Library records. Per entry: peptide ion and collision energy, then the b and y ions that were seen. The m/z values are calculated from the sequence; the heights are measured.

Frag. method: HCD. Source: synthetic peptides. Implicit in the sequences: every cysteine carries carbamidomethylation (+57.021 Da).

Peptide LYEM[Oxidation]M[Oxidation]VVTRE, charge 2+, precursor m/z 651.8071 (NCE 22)
148.060(0.03) = y1
277.155(0.58) = b2
304.162(0.35) = y2
375.694(0.02) = y6^2+
405.209(0.81) = y3
406.197(0.27) = b3
449.212(0.12) = y7^2+
504.278(0.60) = y4
513.733(0.95) = y8^2+
553.233(0.13) = b4
578.280(1.00) = b9^2+
595.265(0.78) = y9^2+
603.346(0.25) = y5
700.268(0.11) = b5
750.381(0.22) = y6
799.336(0.22) = b6
897.417(0.33) = y7
898.405(0.37) = b7
999.453(0.10) = b8
1026.459(0.73) = y8
1189.523(0.07) = y9

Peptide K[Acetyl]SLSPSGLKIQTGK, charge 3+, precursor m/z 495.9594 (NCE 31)
147.113(0.08) = y1
204.134(0.08) = y2
258.145(0.18) = b2
305.182(0.06) = y3
337.713(0.03) = y6^2+
371.229(0.06) = b3
422.766(0.01) = y8^2+
433.241(0.05) = y4
458.261(0.07) = b4
466.282(0.05) = y9^2+
514.809(1.00) = y10^2+
546.325(0.14) = y5
558.325(0.62) = y11^2+
614.867(0.30) = y12^2+
658.383(0.36) = y13^2+
674.420(0.12) = y6
844.525(0.09) = y8
931.557(0.10) = y9
1028.610(0.17) = y10
1115.642(0.08) = y11

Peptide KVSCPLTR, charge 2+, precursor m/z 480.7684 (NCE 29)
175.119(0.04) = y1
228.171(0.06) = b2
475.233(0.02) = b4
486.303(0.17) = y4
646.334(0.09) = y5
733.366(1.00) = y6
832.435(0.43) = y7

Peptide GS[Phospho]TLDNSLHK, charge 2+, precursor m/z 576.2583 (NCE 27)
147.113(0.51) = y1
284.172(0.41) = y2
397.256(0.07) = y3
464.248(0.15) = y8^2+
484.288(0.19) = y4
598.331(0.51) = y5
713.358(1.00) = y6
826.442(0.71) = y7
868.345(0.46) = b8
927.489(0.08) = y8

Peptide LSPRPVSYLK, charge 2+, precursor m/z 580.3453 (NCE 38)
147.113(0.84) = y1
201.123(0.16) = b2
260.197(0.30) = y2
369.219(0.02) = b7^2+
423.260(0.05) = y3
454.277(0.24) = b4
480.287(0.10) = y8^2+
510.292(0.06) = y4
523.803(0.06) = y9^2+
650.398(0.10) = b6
706.413(0.13) = y6
737.430(0.76) = b7
862.515(0.02) = y7
900.494(1.00) = b8
959.567(0.29) = y8
1013.578(0.21) = b9
1046.599(0.13) = y9

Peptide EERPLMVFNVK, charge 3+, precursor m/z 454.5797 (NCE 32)
147.113(0.13) = y1
246.181(0.22) = y2
303.684(0.05) = y5^2+
360.224(0.28) = y3
415.194(0.11) = b3
507.293(1.00) = y4
512.246(0.02) = b4
552.323(0.07) = y9^2+
606.361(0.86) = y5
608.313(0.30) = b10^2+
616.845(0.06) = y10^2+
625.330(0.43) = b5
737.401(0.23) = y6
756.371(0.25) = b6
850.486(0.02) = y7
855.439(0.02) = b7

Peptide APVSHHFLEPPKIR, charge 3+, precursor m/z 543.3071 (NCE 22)
169.097(0.23) = b2
175.119(0.11) = y1
268.166(0.11) = b3
305.705(1.00) = y5^2+
315.161(0.05) = b6^2+
355.198(0.06) = b4
370.227(0.03) = y6^2+
388.696(0.12) = b7^2+
426.769(0.03) = y7^2+
445.238(0.23) = b8^2+
492.257(0.08) = b5
500.303(0.09) = y8^2+
509.759(0.78) = b9^2+
513.351(0.16) = y4
558.285(0.11) = b10^2+
568.832(0.23) = y9^2+
610.404(0.67) = y5
629.315(0.09) = b6
637.362(0.23) = y10^2+
680.878(0.69) = y11^2+
730.412(0.70) = y12^2+
739.446(0.19) = y6
776.384(0.03) = b7
778.938(0.22) = y13^2+
852.530(0.11) = y7
889.468(0.06) = b8
999.599(0.03) = y8
1018.510(0.25) = b9

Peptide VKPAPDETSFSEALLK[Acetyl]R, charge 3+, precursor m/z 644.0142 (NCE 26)
175.119(0.16) = y1
228.171(0.25) = b2
229.658(0.02) = y3^2+
286.200(0.10) = y4^2+
321.719(0.05) = y5^2+
345.224(0.40) = y2
396.261(0.02) = b4
429.756(0.05) = y7^2+
458.309(1.00) = y3
463.235(0.02) = b9^2+
503.290(0.02) = y8^2+
571.393(0.84) = y4
580.285(0.03) = b11^2+
608.340(0.02) = b6
642.430(0.95) = y5
680.325(0.20) = b13^2+
719.365(0.02) = y12^2+
736.867(0.05) = b14^2+
737.383(0.08) = b7
767.891(0.22) = y13^2+
771.472(0.46) = y6
803.410(0.02) = y14^2+
838.430(0.07) = b8
851.936(0.31) = y15^2+
858.504(0.62) = y7
925.463(0.21) = b9
1005.573(0.12) = y8
1072.531(0.16) = b10
1092.605(0.07) = y9
1159.563(0.10) = b11
1288.606(0.06) = b12
1359.643(0.13) = b13

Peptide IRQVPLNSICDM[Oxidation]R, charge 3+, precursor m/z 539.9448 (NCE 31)
175.119(0.08) = y1
249.163(0.09) = b4^2+
270.192(0.02) = b2
297.690(0.40) = b5^2+
299.110(0.10) = y4^2+
322.154(0.27) = y2
354.232(0.03) = b6^2+
355.652(0.06) = y5^2+
398.251(0.10) = b3
437.181(0.13) = y3
454.769(0.16) = b8^2+
497.319(0.99) = b4
561.258(0.04) = y9^2+
594.372(0.02) = b5
597.212(1.00) = y4
707.456(0.46) = b6
710.296(0.21) = y5
797.328(0.23) = y6
821.499(0.20) = b7
908.531(0.21) = b8
911.371(0.19) = y7
1021.615(0.03) = b9
1024.455(0.02) = y8

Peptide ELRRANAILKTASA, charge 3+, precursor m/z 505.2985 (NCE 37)
177.087(0.63) = y2
248.124(0.05) = y3
278.172(0.04) = b4^2+
313.690(0.02) = b5^2+
370.712(0.05) = b6^2+
399.235(0.02) = b3
406.230(0.14) = b7^2+
462.772(0.45) = b8^2+
477.267(0.04) = y5
519.314(0.63) = b9^2+
583.362(1.00) = b10^2+
590.351(0.08) = y6
633.886(0.11) = b11^2+
669.404(0.16) = b12^2+
924.537(0.02) = b8
1037.621(0.04) = b9

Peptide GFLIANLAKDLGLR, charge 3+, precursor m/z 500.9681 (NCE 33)
175.119(0.09) = y1
205.097(0.38) = b2
318.181(0.17) = b3
345.224(0.10) = y3
351.219(0.04) = y6^2+
386.737(0.05) = y7^2+
431.265(0.01) = b4
443.279(0.09) = y8^2+
458.309(0.28) = y4
500.301(0.32) = y9^2+
535.819(1.00) = y10^2+
573.336(0.29) = y5
592.362(0.86) = y11^2+
648.904(0.60) = y12^2+
701.430(0.30) = y6
772.468(0.50) = y7
885.552(0.14) = y8
999.595(0.14) = y9
1043.588(0.02) = b10
1070.632(0.19) = y10

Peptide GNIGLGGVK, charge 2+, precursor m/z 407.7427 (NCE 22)
147.113(0.04) = y1
172.072(0.40) = b2
285.156(0.10) = b3
303.203(0.02) = y3
322.211(0.11) = y7^2+
342.177(0.02) = b4
360.224(0.26) = y4
379.232(0.02) = y8^2+
473.308(0.22) = y5
530.330(1.00) = y6
643.414(0.32) = y7